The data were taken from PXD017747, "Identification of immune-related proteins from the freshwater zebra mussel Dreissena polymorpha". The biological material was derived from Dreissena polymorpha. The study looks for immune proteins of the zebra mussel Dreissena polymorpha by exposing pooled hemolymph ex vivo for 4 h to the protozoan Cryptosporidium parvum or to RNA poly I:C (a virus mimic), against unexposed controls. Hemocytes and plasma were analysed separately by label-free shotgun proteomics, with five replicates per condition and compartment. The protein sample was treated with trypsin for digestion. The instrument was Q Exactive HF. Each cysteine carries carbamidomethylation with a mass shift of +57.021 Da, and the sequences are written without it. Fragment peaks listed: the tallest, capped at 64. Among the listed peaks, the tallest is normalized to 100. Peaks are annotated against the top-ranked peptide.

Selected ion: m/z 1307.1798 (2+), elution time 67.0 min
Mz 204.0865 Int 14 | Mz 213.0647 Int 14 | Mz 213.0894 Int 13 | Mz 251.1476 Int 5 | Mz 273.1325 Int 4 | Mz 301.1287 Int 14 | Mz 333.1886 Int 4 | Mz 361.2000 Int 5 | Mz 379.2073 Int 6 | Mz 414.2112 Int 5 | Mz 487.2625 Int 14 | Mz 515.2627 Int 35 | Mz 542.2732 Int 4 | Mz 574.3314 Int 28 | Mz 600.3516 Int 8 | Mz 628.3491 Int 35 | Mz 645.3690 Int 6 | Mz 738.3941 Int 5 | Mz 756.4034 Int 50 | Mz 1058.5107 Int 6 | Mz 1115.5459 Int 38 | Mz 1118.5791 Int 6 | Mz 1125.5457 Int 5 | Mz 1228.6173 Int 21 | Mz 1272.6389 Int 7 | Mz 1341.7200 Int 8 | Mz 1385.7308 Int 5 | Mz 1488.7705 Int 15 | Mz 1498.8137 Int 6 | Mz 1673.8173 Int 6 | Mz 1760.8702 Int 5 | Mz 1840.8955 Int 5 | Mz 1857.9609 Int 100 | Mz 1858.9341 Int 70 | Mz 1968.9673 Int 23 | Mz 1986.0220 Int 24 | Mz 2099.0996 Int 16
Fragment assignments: 273.1325 is int YH-CO, 301.1287 is int YH, 333.1886 is y3, 379.2073 is int HLQ, 414.2112 is int IYH, 515.2627 is b4, 542.2732 is int YHLQ, 574.3314 is y6, 600.3516 is a5, 628.3491 is b5, 738.3941 is b6-H2O, 756.4034 is b6, 1058.5107 is y11, 1115.5459 is y12, 1118.5791 is y22(2+), 1228.6173 is y13, 1272.6389 is b11, 1341.7200 is y14, 1385.7308 is b12, 1488.7705 is y15, 1498.8137 is b13, 1760.8702 is y18, 1840.8955 is y19-NH3, 1857.9609 is y19, 1968.9673 is y20-NH3, 1986.0220 is y20, 2099.0996 is y21
Possible identities:
#1 TIYHLQPSGQFIIGGPQSDAGLTGR (secure)
Modified residues: none; Calculated mass: 2612.3347 Da; Share of listed intensity explained: 76%; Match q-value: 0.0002; From protein: S-adenosylmethionine synthase (DPMN_024154, A0A9D4RC16); Location: 260-284; Residues whose order the peaks leave open: T1-Y3, S8-Q10, G15-D19, A20-L22, T23-R25